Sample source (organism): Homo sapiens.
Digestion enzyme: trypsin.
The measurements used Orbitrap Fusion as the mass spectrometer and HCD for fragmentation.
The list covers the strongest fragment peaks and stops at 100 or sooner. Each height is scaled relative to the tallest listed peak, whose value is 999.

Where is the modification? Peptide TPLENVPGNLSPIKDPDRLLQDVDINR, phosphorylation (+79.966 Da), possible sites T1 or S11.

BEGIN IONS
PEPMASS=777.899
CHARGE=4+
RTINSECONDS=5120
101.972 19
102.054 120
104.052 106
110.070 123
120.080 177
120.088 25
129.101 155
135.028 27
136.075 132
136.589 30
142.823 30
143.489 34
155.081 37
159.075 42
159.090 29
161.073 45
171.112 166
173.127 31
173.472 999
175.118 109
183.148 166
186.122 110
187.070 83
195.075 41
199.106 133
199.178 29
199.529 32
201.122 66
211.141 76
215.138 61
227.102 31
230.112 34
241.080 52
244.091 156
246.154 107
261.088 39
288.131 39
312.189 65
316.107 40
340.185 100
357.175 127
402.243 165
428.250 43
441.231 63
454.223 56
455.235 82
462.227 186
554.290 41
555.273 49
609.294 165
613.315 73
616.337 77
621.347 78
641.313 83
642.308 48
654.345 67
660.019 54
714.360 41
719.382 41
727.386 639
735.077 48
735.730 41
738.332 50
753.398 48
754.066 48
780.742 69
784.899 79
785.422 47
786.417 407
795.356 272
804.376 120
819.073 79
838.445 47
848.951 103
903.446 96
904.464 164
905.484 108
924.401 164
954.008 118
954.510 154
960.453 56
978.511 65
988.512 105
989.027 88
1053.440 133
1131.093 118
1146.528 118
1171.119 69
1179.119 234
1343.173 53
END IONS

Result: site S11, TPLENVPGNLS[Phospho]PIKDPDRLLQDVDINR. Evidence: b2 at 199.106, b6 at 654.345 and y21+++ at 819.073. Fits S11. Does not fit T1.

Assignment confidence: confident, 99%
Peaks accounted for: 102.054 -> immonium E, 171.112 -> a2, 175.118 -> y1, 199.106 -> b2, 312.189 -> b3, 340.185 -> PLE internal, 357.175 -> LEN internal, 402.243 -> y3, 441.231 -> b4, 454.223 -> PLEN internal, 555.273 -> b5, 616.337 -> y5, 621.347 -> y10++, 654.345 -> b6, 727.386 -> y12++, 753.398 -> precursor-H3PO4++++, 784.899 -> y13++, 819.073 -> y21+++, 848.951 -> y14++, 905.484 -> y15++, 954.008 -> y16++, 954.510 -> y16++ iso1, 1179.119 -> y21-H3PO4++
Probably co-isolated: AFVHWYVGEGMEEGEFSEAR/3 at m/z 777.34, with 246.154 -> y2, 455.235 -> b4, 462.227 -> y4, 609.294 -> y5, 641.313 -> b5, 738.332 -> y6, 795.356 -> y7, 804.376 -> b6, 903.446 -> b7, 924.401 -> y8, 1053.440 -> y9, 1146.528 -> b10